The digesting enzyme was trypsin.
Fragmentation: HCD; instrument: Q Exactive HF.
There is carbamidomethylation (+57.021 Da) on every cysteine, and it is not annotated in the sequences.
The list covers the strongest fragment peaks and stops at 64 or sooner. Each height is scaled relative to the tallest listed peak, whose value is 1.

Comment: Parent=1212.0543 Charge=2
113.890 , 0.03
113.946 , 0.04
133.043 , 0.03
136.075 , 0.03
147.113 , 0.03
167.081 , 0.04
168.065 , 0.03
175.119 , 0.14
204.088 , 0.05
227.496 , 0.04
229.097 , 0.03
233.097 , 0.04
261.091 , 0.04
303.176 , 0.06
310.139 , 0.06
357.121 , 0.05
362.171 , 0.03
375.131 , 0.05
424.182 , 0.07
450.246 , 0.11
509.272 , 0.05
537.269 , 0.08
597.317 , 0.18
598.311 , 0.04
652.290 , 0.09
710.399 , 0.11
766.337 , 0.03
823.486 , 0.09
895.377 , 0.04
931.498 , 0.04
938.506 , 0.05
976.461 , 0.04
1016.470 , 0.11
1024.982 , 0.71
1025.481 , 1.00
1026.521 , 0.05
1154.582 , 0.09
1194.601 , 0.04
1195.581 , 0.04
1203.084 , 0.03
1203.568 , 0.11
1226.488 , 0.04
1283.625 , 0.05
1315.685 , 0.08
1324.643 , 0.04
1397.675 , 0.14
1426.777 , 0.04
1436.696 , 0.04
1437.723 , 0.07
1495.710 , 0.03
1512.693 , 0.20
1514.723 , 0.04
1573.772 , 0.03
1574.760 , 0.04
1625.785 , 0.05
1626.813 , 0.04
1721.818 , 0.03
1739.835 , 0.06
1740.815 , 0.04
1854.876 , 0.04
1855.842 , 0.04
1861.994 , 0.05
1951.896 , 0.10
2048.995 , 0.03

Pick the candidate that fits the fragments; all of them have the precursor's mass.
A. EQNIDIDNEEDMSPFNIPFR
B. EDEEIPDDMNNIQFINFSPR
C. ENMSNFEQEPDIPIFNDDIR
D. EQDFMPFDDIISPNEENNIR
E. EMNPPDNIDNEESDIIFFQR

E; EMNPPDNIDNEESDIIFFQR. Match counts for b and y ions: 1 for A, 2 for B, 4 for C, 2 for D and 20 for E.

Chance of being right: 90%
Annotation: 175.119 y1, 303.176 y2, 450.246 y3, 597.317 y4, 710.399 y5, 823.486 y6, 938.506 y7, 1154.582 y9, 1283.625 y10, 1397.675 y11, 1512.693 y12, 1625.785 y13, 1739.835 y14, 1854.876 y15, 1951.896 y16, 976.461 y16(2+), 2048.995 y17, 1024.982 y17(2+), 261.091 b2, 375.131 b3, 1721.818 y14-H2O, 1016.470 y17-NH3(2+), 357.121 b3-H2O, 233.097 a2, 310.139 PPD internal, 424.182 NPPD internal, 537.269 PPDNI internal, 652.290 PPDNID internal, 1025.481 y17(2+) M+1